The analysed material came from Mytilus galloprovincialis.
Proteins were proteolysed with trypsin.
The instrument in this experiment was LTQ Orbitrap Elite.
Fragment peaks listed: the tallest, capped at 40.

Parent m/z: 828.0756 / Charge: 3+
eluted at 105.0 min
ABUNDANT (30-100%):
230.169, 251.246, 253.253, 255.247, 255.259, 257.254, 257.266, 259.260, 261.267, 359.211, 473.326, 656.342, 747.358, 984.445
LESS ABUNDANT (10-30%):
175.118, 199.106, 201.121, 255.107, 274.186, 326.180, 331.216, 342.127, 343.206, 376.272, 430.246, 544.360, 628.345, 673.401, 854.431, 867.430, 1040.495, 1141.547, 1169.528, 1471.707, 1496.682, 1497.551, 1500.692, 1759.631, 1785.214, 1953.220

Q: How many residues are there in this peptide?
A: Number of residues: 19.

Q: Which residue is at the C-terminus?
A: Residue: lysine (K).

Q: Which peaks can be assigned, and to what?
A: [(656.342, "b4"), (473.326, "y2"), (359.211, "b1"), (230.169, "cleaved tag"), (1169.528, "b9"), (430.246, "b2"), (376.272, "y1"), (628.345, "a4"), (342.127, "int. PED"), (673.401, "y4"), (331.216, "a1"), (544.360, "y3"), (1141.547, "a9"), (1040.495, "b8"), (854.431, "b6")]

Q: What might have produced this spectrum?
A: [+229.1629]-EAPEPTGEEPEDADLEAPK[+229.1629] (prob. 0.99)

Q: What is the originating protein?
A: Dynein heavy chain, axonemal (MGAL_10B085544, A0A8B6FTT2), residues 2779 to 2797.

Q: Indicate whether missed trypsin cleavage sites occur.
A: No.

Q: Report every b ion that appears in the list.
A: b1, b2, b4, b6, b8 and b9.

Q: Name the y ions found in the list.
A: y1, y2, y3 and y4.